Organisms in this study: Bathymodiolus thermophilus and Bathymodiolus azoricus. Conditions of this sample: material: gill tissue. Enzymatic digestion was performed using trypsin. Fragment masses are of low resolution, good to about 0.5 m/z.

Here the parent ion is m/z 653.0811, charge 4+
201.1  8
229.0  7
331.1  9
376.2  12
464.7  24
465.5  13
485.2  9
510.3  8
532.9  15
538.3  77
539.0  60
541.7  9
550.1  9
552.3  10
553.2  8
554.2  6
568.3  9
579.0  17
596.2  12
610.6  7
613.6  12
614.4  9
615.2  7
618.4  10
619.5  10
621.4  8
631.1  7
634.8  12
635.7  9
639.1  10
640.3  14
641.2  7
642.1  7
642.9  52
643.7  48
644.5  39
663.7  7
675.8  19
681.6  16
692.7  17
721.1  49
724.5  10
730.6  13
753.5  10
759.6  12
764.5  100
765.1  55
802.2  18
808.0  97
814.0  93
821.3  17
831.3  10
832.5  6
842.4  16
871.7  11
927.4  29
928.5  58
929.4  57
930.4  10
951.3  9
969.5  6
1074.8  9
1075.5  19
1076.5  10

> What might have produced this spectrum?
VAYSFWNTLSGVGAGADTTDKHALK
Chance of being right: 99%
Other possibilities: none close

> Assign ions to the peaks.
764.5 (y16++) | 814.0 (y23+++) | 928.5 (y19++) | 642.9 (y13++) | 721.1 (y15++) | 692.7 (y14++) | 821.3 (y17++) | 579.0 (y11++) | 681.6 (y20+++) | 730.6 (y21+++) | 759.6 (y22+++) | 596.2 (y5) | 871.7 (y18++) | 568.3 (b5) | 331.1 (y3) | 510.3 (y16+++) | 969.5 (b8)

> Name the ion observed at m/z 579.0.
You are looking at y11++ at m/z 579.0, which corresponds to the last 11 residues (GADTTDKHALK), charge 2+.

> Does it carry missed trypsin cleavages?
Yes: after K21 (1 in all).